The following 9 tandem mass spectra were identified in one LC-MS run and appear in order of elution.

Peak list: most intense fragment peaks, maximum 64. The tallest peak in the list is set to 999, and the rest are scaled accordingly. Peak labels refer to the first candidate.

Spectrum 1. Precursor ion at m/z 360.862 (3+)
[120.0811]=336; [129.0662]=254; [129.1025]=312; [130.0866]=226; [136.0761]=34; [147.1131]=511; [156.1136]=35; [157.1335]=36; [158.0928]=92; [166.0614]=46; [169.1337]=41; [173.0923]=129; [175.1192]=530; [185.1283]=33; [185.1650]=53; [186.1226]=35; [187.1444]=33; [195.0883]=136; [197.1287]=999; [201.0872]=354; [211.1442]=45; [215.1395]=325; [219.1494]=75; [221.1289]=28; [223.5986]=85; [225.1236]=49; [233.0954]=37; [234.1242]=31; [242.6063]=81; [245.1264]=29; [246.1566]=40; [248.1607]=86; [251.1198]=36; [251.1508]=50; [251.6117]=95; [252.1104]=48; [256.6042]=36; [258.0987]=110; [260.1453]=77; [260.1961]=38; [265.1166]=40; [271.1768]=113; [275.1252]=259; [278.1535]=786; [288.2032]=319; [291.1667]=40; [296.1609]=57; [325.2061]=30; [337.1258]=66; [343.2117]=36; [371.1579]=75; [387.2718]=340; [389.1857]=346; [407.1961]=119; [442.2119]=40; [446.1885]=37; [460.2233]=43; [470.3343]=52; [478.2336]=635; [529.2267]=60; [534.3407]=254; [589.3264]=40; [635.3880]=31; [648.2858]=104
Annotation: {"175.1192": "y1 +R", "288.2032": "y2 +L", "387.2718": "y3 +V", "534.3407": "y4 +F", "635.3880": "y5 +T", "275.1252": "b2 +HH", "195.0883": "b3 2+ +N", "446.1885": "b4 +G", "223.5986": "b4 2+", "158.0928": "y1-NH3", "271.1768": "y2-NH3", "371.1579": "b3-H2O", "529.2267": "b5-H2O", "265.1166": "b5-H2O 2+", "120.0811": "imm F"}
Match: HHNGTFVLR, 99%
Chemical formula: C48H73N17O12
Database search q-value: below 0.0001
Observed mass: 1079.564 Da

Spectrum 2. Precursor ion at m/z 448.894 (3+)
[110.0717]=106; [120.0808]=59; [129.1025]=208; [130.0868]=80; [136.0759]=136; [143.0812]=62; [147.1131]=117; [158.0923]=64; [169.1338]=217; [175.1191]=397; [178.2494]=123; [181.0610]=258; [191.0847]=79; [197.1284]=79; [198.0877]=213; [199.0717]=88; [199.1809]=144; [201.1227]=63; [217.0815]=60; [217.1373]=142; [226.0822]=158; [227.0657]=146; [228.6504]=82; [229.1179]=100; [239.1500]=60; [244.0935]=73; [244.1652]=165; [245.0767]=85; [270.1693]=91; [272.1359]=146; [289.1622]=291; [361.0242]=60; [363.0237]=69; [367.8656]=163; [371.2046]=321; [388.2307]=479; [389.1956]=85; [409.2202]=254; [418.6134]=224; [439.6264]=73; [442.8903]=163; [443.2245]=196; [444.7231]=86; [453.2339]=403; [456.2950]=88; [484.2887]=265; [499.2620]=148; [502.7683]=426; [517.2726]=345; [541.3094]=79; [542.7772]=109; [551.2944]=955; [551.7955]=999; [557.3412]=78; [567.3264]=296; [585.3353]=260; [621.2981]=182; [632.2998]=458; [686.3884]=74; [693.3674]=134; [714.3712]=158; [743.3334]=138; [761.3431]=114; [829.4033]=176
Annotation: {"175.1191": "y1 +R", "409.2202": "y3 +AY", "621.2981": "y5 +PD", "453.2339": "y7 2+ +QR", "502.7683": "y8 2+ +V", "551.2944": "y9 2+ +P", "367.8656": "y9 3+", "244.0935": "b2 +QD", "158.0923": "y1-NH3", "444.7231": "y7-NH3 2+", "542.7772": "y9-NH3 2+", "226.0822": "b2-H2O", "227.0657": "b2-NH3", "442.8903": "precursor-H2O 3+", "693.3674": "int(PVQRPD)", "136.0759": "imm Y", "443.2245": "precursor-H2O 3+ isotope", "551.7955": "y9 2+ isotope"}
Match: QDPVQRPDAYR, 99%
Chemical formula: C57H89N19O19
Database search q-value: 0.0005
Observed mass: 1343.660 Da
Another precursor seems to contribute: VRDLTEDEVNR (3+, m/z 449.23): y2 289.1622, b3 371.2046, y3 388.2307, b4 484.2887, y4 517.2726, b5 585.3353, y5 632.2998, y6 761.3431, b7 829.4033

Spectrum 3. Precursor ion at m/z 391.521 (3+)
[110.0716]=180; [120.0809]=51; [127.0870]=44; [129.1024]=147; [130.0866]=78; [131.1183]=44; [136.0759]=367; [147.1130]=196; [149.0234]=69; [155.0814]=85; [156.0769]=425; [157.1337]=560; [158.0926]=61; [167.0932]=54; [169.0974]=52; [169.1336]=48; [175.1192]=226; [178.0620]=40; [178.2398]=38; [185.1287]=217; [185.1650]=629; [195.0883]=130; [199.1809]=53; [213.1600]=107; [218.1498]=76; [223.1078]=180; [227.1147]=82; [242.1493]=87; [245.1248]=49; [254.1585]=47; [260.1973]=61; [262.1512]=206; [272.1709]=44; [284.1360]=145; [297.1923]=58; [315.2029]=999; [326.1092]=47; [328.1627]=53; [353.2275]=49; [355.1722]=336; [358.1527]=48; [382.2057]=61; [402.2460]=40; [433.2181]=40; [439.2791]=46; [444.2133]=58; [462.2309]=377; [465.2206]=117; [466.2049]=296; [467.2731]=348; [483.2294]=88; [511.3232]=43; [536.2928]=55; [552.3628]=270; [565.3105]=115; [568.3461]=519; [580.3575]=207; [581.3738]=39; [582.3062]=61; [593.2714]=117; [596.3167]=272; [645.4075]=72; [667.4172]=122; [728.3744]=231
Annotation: {"175.1192": "y1 +R", "402.2460": "y3 +VQ", "565.3105": "y4 +Y", "728.3744": "y5 +Y", "433.2181": "y6 2+ +H", "158.0926": "y1-NH3", "223.1078": "a2", "110.0716": "imm H", "136.0759": "imm Y"}
Match: SYGHYYVQR, 90%
Chemical formula: C54H73N15O15
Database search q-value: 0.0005
Observed mass: 1171.541 Da
Another precursor seems to contribute: LVGPVPAK (2+, m/z 390.75): y1 147.1130, b2 213.1600, y2 218.1498, y3 315.2029, y5 511.3232, y6 568.3461, y7 667.4172

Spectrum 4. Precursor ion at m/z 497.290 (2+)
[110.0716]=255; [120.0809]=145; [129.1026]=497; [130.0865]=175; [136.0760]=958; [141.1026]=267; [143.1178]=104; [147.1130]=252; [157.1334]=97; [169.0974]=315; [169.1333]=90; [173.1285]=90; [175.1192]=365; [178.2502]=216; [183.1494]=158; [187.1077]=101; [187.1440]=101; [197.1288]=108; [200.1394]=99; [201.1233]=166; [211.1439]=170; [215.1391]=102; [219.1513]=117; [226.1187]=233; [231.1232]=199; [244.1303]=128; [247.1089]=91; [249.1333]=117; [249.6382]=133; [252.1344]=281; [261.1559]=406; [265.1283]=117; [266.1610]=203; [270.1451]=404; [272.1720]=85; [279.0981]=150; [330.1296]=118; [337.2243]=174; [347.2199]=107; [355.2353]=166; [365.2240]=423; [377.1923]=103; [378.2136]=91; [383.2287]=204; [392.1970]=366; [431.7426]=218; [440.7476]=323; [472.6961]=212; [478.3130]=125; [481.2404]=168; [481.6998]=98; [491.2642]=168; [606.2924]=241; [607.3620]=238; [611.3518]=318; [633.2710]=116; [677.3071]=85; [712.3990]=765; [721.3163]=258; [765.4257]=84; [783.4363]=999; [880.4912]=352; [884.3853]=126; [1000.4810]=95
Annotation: {"175.1192": "y1 +R", "249.6382": "y4 2+ +PPE", "611.3518": "y5 +I", "712.3990": "y6 +T", "783.4363": "y7 +A", "880.4912": "y8 +P", "440.7476": "y8 2+", "211.1439": "b2 +IP", "383.2287": "b4 +AT", "481.2404": "y4-NH3", "765.4257": "y7-H2O", "431.7426": "y8-H2O 2+", "183.1494": "a2", "355.2353": "a4", "252.1344": "int(PAT-H2O)", "270.1451": "int(PAT)"}
Match: IPATIPPER, 99%
Chemical formula: C45H76N12O13
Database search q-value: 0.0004
Observed mass: 992.565 Da
Another precursor seems to contribute: KHVLEYDDVMNK (3+, m/z 497.58): y1 147.1130, y2 261.1559, b2 266.1610, y3 392.1970, b4 478.3130, y4 491.2642, y5 606.2924, y6 721.3163, y7 884.3853

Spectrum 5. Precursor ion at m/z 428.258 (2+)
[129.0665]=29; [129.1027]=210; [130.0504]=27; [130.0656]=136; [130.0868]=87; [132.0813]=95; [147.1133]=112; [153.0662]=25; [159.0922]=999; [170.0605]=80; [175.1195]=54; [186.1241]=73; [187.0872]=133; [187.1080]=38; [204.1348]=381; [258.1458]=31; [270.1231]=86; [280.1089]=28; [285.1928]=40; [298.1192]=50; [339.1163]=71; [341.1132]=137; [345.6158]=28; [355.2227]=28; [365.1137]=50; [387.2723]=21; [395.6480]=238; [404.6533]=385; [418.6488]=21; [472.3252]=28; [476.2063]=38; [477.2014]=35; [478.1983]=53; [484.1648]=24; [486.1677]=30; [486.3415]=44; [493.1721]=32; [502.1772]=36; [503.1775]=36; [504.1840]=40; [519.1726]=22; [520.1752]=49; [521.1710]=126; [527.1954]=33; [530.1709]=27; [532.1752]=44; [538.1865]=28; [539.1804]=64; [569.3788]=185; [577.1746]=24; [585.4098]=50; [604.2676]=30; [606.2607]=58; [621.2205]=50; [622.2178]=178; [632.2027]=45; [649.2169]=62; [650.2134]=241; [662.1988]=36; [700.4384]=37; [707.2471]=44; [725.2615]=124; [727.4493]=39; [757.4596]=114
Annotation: {"175.1195": "y1 +R", "472.3252": "y4 +ALL", "569.3788": "y5 +P", "285.1928": "y5 2+", "727.4493": "y7 +GT", "129.0665": "b2 +GA", "355.2227": "y7-H2O 2+"}
Match: GAGTPALLR, 90%
Chemical formula: C37H66N12O11
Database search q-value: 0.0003
Observed mass: 854.501 Da

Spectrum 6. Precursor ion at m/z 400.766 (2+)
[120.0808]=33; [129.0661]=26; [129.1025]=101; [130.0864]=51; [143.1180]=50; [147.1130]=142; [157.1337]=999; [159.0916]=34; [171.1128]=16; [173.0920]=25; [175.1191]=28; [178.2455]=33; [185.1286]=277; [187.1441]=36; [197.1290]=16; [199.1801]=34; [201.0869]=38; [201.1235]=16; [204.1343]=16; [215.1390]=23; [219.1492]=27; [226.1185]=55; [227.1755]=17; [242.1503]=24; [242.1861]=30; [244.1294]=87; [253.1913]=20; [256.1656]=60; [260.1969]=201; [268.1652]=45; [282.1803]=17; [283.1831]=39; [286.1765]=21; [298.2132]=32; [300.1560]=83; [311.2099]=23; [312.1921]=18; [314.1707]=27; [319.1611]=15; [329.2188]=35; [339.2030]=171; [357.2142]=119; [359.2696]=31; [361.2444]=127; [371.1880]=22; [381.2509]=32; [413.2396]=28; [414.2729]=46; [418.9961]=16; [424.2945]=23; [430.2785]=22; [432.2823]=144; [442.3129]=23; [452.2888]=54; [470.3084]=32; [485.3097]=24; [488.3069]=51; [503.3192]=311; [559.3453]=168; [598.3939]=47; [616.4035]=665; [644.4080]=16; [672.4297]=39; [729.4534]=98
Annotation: {"147.1130": "y1 +K", "260.1969": "y2 +L", "361.2444": "y3 +T", "432.2823": "y4 +A", "503.3192": "y5 +A", "616.4035": "y6 +L", "185.1286": "b2 +AI", "298.2132": "b3 +L", "129.1025": "y1-H2O", "130.0864": "y1-NH3", "242.1861": "y2-H2O", "414.2729": "y4-H2O", "485.3097": "y5-H2O", "598.3939": "y6-H2O", "157.1337": "a2", "173.0920": "int(AT)", "187.1441": "int(TL-CO)", "197.1290": "int(TL-H2O)", "199.1801": "int(IL-CO)", "215.1390": "int(TL)", "226.1185": "int(AAT-H2O)", "227.1755": "int(IL)", "244.1294": "int(AAT)", "256.1656": "int(LAA)", "268.1652": "int(ATL-H2O)", "286.1765": "int(ATL)", "357.2142": "int(LAAT)"}
Match: AILAATLK, 99%
Chemical formula: C37H69N9O10
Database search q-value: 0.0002
Observed mass: 799.517 Da

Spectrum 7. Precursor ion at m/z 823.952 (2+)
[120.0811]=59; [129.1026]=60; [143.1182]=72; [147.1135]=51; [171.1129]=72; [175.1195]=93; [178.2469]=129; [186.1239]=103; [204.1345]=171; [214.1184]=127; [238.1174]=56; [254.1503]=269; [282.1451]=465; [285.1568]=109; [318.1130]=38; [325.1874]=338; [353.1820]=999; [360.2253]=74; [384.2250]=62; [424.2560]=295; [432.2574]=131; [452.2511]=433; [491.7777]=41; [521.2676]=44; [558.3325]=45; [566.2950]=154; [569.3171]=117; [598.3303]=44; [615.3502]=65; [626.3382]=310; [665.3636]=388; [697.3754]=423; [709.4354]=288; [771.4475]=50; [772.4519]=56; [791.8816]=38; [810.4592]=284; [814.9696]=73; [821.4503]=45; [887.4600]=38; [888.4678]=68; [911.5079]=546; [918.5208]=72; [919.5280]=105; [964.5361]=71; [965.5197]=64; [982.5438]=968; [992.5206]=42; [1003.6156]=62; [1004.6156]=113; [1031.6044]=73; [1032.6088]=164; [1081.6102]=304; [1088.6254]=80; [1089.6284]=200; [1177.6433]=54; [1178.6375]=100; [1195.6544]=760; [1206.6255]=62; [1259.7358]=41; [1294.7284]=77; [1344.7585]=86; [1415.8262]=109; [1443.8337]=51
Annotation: {"175.1195": "y1 +R", "432.2574": "y4 +GSI", "569.3171": "y5 +H", "626.3382": "y6 +G", "697.3754": "y7 +A", "810.4592": "y8 +L", "911.5079": "y9 +T", "982.5438": "y10 +A", "491.7777": "y10 2+", "1081.6102": "y11 +V", "1195.6544": "y12 +N", "598.3303": "y12 2+", "1294.7284": "y13 +V", "282.1451": "b3 +(-17.03)-QGI", "353.1820": "b4 +A", "452.2511": "b5 +V", "566.2950": "b6 +N", "665.3636": "b7 +V", "964.5361": "y10-H2O", "965.5197": "y10-NH3", "1177.6433": "y12-H2O", "1178.6375": "y12-NH3", "254.1503": "a3", "325.1874": "a4", "424.2560": "a5", "143.1182": "int(GI-CO)", "171.1129": "int(GI)", "186.1239": "int(VN-CO)", "214.1184": "int(VN)", "285.1568": "int(AVN)", "384.2250": "int(AVNV)"}
Match: (-17.03)-QGIAVNVATLAGHGSIR, 99%
Chemical formula: C71H119N23O22
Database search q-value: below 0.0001
Observed mass: 1645.889 Da

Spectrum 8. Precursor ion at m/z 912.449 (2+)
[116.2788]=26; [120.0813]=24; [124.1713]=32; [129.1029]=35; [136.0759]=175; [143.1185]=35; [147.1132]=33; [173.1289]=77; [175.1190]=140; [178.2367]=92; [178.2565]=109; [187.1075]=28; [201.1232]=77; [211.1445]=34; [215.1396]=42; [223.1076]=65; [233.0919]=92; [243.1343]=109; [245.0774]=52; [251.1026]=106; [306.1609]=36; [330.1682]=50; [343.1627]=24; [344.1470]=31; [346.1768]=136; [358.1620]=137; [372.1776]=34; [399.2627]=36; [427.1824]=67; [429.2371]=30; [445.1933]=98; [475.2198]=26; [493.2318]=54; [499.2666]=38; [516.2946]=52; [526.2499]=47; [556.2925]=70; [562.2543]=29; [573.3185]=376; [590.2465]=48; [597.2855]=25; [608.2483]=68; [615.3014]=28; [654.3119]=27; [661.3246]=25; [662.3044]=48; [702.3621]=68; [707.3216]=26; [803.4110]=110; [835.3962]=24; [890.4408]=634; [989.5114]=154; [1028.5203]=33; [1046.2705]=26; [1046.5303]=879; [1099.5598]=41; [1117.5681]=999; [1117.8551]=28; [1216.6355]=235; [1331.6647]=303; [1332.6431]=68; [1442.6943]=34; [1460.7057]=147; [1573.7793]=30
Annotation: {"175.1190": "y1 +R", "306.1609": "y2 +M", "516.2946": "y4 +PL", "573.3185": "y5 +G", "702.3621": "y6 +E", "803.4110": "y7 +T", "890.4408": "y8 +S", "989.5114": "y9 +V", "1046.5303": "y10 +G", "1117.5681": "y11 +A", "1216.6355": "y12 +V", "1331.6647": "y13 +D", "1460.7057": "y14 +E", "1573.7793": "y15 +L", "251.1026": "b2 +YS", "493.2318": "b4 +LE", "707.3216": "b6 +DV", "499.2666": "y4-NH3", "556.2925": "y5-NH3", "1028.5203": "y10-H2O", "1099.5598": "y11-H2O", "1442.6943": "y14-H2O", "233.0919": "b2-H2O", "346.1768": "b3-H2O", "475.2198": "b4-H2O", "590.2465": "b5-H2O", "223.1076": "a2", "173.1289": "int(SL-CO)", "187.1075": "int(VS)", "201.1232": "int(SL)", "211.1445": "int(PL)", "215.1396": "int(LE-CO)", "243.1343": "int(LE)", "245.0774": "int(ED)", "330.1682": "int(SLE)", "343.1627": "int(DVAG)", "344.1470": "int(EDV)", "358.1620": "int(LED)", "445.1933": "int(SLED)", "136.0759": "imm Y"}
Match: YSLEDVAGVSTEGPLMR, 99%
Chemical formula: C78H126N20O28S
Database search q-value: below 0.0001
Observed mass: 1822.883 Da

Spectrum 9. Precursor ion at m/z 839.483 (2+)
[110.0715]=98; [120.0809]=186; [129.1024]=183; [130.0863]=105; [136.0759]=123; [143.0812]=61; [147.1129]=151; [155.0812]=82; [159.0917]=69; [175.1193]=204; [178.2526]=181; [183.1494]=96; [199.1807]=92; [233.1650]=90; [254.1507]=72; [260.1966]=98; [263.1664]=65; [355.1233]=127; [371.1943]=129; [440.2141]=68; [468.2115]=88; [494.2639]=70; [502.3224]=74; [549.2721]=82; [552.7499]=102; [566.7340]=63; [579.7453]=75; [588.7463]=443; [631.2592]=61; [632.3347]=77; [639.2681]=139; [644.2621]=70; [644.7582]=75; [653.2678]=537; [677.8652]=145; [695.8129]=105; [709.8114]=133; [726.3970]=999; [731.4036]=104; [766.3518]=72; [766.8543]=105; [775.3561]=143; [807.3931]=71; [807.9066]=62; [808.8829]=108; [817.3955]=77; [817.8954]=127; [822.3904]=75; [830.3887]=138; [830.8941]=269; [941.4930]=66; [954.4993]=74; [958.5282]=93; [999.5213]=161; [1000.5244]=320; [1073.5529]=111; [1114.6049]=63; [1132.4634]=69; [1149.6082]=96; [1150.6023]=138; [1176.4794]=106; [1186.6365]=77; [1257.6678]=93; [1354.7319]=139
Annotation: {"175.1193": "y1 +R", "632.3347": "y6", "731.4036": "y7 +V", "958.5282": "y9 +QV", "1073.5529": "y10 +D", "1186.6365": "y11 +L", "1257.6678": "y12 +A", "1354.7319": "y13 +P", "677.8652": "y13 2+", "726.3970": "y14 2+ +P", "941.4930": "y9-NH3", "199.1807": "a2"}
Match: LIPPALDQVVAGTLDR, 99%
Chemical formula: C75H128N20O23
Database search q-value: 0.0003
Observed mass: 1676.951 Da

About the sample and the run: The sample originates from Moorella thermoacetica ATCC 39073. Recorded for this sample: strain: ATCC 39073. Proteolysis was carried out with trypsin. Mass spectrometer Orbitrap Fusion Lumos, fragmentation HCD.